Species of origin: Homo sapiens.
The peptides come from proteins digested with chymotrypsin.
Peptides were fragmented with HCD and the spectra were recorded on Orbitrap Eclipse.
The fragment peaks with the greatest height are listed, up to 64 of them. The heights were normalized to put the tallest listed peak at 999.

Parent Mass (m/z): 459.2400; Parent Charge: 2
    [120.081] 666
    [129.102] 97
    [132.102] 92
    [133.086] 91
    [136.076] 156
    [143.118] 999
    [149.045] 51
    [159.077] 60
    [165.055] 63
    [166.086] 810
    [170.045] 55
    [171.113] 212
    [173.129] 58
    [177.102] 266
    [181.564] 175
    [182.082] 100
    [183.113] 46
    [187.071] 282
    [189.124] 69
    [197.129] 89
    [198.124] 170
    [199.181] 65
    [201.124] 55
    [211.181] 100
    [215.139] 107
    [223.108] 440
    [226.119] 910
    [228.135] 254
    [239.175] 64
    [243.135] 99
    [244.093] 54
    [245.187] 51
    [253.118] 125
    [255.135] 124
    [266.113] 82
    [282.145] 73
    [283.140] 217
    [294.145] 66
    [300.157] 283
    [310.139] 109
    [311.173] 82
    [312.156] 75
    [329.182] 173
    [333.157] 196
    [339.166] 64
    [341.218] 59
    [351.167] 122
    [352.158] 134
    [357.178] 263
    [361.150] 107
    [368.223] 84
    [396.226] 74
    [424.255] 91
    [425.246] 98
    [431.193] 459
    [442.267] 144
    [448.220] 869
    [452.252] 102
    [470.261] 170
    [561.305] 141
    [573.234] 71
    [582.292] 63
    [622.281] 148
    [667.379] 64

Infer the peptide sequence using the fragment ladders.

The uncharged mass of the precursor at m/z 459.2400 (2+) is 916.465 Da.

From a start of water plus a proton (19.018), the y ions read from the C-terminal end:
y1 166.086: +147.068 = F
y2 223.108: +57.022 = G
y3 351.167: +128.059 = Q
y4 448.220: +97.053 = P
y5 561.305: +113.085 = L/I
Taking the last y ion from MH+ leaves 356.17 = a stretch that the mass alone does not identify

From the N-terminus, the b series, with one proton (1.007) as its origin:
b2 171.113: +170.106 = a mass that would fit A + V, or G + L/I
b3 228.135: +57.022 = G
b4 357.178: +129.043 = E
b5 470.261: +113.083 = L/I

Reading, N- to C-terminus: [170.106]GELPQGF (unresolved stretches are given as masses). L = Leu or Ile.

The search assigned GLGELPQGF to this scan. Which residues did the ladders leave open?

170.106 = GL (calculated 170.106)
Calculated mass 916.465 Da; observed 916.465 Da.

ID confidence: high
Assignments: 166.086 y1; 223.108 y2; 351.167 y3; 448.220 y4; 561.305 y5; 171.113 b2; 228.135 b3; 357.178 b4; 470.261 b5; 333.157 y3-H2O; 431.193 y4-NH3; 339.166 b4-H2O; 452.252 b5-H2O; 143.118 a2; 329.182 a4; 442.267 a5; 159.077 int GE-CO; 187.071 int GE; 198.124 int PQ-CO; 215.139 int EL-CO; 226.119 int PQ; 243.135 int EL; 282.145 int LGE-H2O; 283.140 int PQG; 300.157 int LGE; 396.226 int LPQG; 120.081 imm(F)